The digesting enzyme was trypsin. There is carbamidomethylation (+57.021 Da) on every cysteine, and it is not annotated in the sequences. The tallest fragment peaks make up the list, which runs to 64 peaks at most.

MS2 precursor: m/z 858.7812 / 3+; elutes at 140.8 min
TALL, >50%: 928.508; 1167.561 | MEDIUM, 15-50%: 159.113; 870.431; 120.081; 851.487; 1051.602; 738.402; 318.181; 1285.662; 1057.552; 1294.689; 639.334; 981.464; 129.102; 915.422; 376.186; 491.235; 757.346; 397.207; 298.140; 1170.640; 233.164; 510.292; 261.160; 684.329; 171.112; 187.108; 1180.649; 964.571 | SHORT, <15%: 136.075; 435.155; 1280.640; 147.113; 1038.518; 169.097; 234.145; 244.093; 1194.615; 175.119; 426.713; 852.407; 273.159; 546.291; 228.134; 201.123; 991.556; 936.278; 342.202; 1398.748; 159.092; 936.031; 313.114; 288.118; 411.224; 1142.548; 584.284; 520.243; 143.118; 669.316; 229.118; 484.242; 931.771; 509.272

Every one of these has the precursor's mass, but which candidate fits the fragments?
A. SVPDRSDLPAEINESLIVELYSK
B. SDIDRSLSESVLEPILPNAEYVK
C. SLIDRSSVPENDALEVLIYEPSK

A = SVPDRSDLPAEINESLIVELYSK. b and y ion matches: 20 for A, 1 for B and 3 for C.

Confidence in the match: very high, 99%
Fragment ions: y1-H2O (129.102); imm. Y (136.075); y1 (147.113); a2 (159.113); b2-H2O (169.097); b2 (187.108); int. SL (201.123); int. IN (228.134); int. DL (229.118); y2 (234.145); int. NE (244.093); int. PAE (298.140); int. IVE (342.202); y3 (397.207); int. LPAE (411.224); b8-H2O²⁺ (426.713); b9²⁺ (484.242); y4 (510.292); b11²⁺ (584.284); y5 (639.334); int. PDRSDL (684.329); y6 (738.402); b7 (757.346); y7 (851.487); b8 (870.431); y8 (964.571); b10 (1038.518); y9 (1051.602); b11 (1167.561); y10 (1180.649); y21²⁺ (1194.615); b12 (1280.640); y11 (1294.689)